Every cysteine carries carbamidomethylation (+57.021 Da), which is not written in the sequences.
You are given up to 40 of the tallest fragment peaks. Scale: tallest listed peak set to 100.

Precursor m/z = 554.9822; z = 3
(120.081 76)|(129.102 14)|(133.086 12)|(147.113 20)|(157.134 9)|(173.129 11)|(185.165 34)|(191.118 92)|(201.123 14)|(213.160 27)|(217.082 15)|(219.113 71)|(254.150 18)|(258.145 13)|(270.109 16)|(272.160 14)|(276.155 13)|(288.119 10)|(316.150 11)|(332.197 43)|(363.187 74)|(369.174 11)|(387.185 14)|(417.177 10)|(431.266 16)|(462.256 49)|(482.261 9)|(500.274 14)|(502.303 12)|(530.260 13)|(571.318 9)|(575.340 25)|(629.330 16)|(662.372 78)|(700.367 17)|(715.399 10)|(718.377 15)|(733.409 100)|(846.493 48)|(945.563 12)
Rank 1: AFLVASEVLASLVSEK, near certain, 99%
Modifications: none; Elemental formula: C76H127N17O24; Theoretical neutral mass: 1661.9240 Da; Matched intensity: 91%; Bond coverage: 13 of 15; Neutral mass: 1661.925 Da; Order not shown by the fragments: A1-F2, S6-E7
What each peak is:
- y7, 733.41
- a2, 191.12
- y6, 662.37
- Imm-F, 120.08
- y3, 363.19
- b2, 219.11
- y4, 462.26
- y8, 846.49
- b3, 332.20
- LV-CO internal, 185.17
- LV internal, 213.16
- y5, 575.34
- y1, 147.11
- LAS-H2O internal, 254.15
- b7-H2O, 700.37
- ASE-H2O internal, 270.11
- b4, 431.27
- SE internal, 217.08
- b7, 718.38
- SL internal, 201.12
- LAS internal, 272.16
- VASE internal, 387.19
- y1-H2O, 129.10
- y2-H2O, 258.15
- y2, 276.16
- y9, 945.56
- b5, 502.30
- SEV internal, 316.15
- SL-CO internal, 173.13
- ASE internal, 288.12
- y7-H2O, 715.40

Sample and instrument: The material is from Trichuris suis. Digestion of the proteins employed trypsin. Instrument for these spectra: Q Exactive.